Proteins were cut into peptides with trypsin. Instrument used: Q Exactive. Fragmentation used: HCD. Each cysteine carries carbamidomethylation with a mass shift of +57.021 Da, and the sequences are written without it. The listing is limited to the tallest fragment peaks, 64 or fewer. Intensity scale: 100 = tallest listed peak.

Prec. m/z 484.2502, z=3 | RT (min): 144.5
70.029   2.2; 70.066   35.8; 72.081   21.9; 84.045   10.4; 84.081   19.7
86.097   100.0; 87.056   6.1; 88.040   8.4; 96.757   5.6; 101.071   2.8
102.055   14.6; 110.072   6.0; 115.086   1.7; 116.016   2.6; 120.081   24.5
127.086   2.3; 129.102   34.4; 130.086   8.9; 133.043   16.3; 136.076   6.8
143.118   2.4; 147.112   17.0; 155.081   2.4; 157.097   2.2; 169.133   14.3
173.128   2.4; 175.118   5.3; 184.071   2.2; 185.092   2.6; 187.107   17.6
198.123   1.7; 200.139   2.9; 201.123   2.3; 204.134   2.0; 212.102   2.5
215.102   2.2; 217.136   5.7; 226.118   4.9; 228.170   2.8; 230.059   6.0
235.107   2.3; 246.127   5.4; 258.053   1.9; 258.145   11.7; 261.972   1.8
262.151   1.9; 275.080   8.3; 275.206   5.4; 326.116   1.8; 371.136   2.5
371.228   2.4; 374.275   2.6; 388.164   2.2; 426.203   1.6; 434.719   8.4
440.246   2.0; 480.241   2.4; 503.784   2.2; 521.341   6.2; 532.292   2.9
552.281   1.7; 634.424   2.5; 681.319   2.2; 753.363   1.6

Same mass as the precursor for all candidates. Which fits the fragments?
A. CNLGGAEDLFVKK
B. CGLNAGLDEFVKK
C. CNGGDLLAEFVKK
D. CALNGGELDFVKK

Candidate A, CNLGGAEDLFVKK. Matched b and y ions per candidate: 9 for A, 5 for B, 5 for C and 4 for D.

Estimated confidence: almost certain
Labelled peaks: 147.11 is y1, 275.21 is y2, 374.28 is y3, 521.34 is y4, 634.42 is y5, 503.78 is y9²⁺, 532.29 is y10²⁺, 275.08 is b2, 388.16 is b3, 129.10 is y1-H2O, 130.09 is y1-NH3, 258.05 is b2-NH3, 371.14 is b3-NH3, 133.04 is a1, 228.17 is internal-VK, 72.08 is immonium V, 84.05 is immonium E-H2O, 84.08 is immonium K-NH3, 86.10 is immonium L/I, 87.06 is immonium N, 88.04 is immonium D, 102.06 is immonium E, 120.08 is immonium F